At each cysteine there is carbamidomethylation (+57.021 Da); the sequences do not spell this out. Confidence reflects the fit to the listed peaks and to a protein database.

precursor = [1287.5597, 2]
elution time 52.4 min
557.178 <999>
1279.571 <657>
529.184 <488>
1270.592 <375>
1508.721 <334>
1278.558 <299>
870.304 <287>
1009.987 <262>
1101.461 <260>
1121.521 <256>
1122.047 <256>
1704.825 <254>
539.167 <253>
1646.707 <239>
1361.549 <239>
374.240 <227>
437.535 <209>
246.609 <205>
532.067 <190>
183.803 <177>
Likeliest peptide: CGDSHPESPVGFGHMSTTGCVLNK
Confidence: tentative
Marked peaks:
* 557.178 = b5
* 529.184 = a5
* 1278.558 = parent-H2O++
* 870.304 = b8
* 1121.521 = y21++
* 1704.825 = y16
* 539.167 = b5-H2O
* 374.240 = y3

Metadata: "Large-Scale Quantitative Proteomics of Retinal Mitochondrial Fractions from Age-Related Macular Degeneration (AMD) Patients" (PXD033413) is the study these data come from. Sample: Homo sapiens. Recorded for this sample: material: retinal pigment epithelium, organelle-enriched fraction; clinical group: no AMD (Minnesota Grading System stage 1). Protease used: trypsin. What were the spectra measured on? Orbitrap Fusion Lumos.